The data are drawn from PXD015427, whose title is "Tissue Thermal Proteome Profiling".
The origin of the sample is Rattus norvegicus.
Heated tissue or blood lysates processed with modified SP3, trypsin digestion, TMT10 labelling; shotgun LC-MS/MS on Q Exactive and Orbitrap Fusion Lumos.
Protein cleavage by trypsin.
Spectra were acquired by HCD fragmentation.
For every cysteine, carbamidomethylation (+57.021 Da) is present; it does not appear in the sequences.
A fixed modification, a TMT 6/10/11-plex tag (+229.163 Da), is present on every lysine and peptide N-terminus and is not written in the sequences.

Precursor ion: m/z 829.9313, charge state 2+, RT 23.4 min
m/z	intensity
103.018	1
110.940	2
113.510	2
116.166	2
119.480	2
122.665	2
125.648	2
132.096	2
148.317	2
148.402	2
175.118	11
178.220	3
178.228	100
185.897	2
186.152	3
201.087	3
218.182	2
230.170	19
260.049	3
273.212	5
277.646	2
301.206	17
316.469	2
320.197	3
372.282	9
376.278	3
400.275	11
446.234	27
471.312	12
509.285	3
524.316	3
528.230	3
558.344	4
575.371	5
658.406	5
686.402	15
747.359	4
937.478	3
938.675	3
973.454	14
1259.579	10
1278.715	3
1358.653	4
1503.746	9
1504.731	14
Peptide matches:
1) AVASQPESVDAAER - 99%
PTMs: only the fixed ones
Elemental formula: C66[13C]4H116N19[15N]O26
Calculated monoisotopic mass: 1657.8474 Da
Precursor error: +0.4 ppm
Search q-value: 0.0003
Protein match: 4'-phosphopantetheine phosphatase (Pank4, Q923S8)
Residues: 463-476
Neutral mass: 1657.848 Da
Residues the ladder does not order: P6-E7, S8-D10, A11-E13
Peak identities: 175.118 y_1, 446.234 y_4, 747.359 y_7, 973.454 y_9, 1259.579 y_12, 1358.653 y_13, 301.206 b_1, 400.275 b_2, 471.312 b_3, 558.344 b_4, 686.402 b_5, 273.212 a_1, 372.282 a_2, 658.406 a_5, 528.230 internal PESVD, 230.170 tag ion